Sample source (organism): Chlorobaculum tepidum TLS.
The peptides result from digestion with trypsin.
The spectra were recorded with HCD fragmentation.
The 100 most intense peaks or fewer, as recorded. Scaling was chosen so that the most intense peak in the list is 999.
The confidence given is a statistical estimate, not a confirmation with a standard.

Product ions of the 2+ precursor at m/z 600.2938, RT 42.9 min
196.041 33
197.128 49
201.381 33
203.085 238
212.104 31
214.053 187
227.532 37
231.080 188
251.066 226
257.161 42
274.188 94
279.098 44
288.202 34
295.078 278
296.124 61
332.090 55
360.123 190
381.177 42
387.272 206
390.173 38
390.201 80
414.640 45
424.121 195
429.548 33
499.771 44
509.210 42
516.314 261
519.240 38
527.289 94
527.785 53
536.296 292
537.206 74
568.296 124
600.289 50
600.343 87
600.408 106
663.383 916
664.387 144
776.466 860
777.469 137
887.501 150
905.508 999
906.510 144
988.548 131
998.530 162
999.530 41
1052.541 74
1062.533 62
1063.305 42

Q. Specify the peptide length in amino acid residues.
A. Residue count: 9.

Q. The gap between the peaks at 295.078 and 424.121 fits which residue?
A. The match is glutamate (E): gap 129.043, residue mass 129.043.

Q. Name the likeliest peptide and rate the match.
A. M[+15.9949]M[+15.9949]EIFELVR (confident, 99%)

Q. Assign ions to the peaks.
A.
  274.188 y2
  387.272 y3
  516.314 y4
  663.383 y5
  776.466 y6
  905.508 y7
  1052.541 y8
  295.078 b2
  424.121 b3
  537.206 b4
  257.161 y2-NH3
  887.501 y7-H2O
  988.548 y8-CH4SO
  231.080 b2-CH4SO
  360.123 b3-CH4SO
  509.210 a4
  568.296 precursor-CH4SO++
  390.173 M[+15.9949]EI internal
  390.201 EIF internal
  664.387 y5 iso1
  777.469 y6 iso1
  906.510 y7 iso1

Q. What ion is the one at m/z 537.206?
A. The peak at m/z 537.206 is assigned to b4, which represents the first 4 residues (MMEI), charge 1+.

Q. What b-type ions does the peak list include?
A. b2, b3 and b4.

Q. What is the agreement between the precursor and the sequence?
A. Theoretical m/z = 600.2936, thus error = +0.4 ppm.

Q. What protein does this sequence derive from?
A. Cell division protein FtsA (ftsA, Q8KGD7), residues 307 to 315.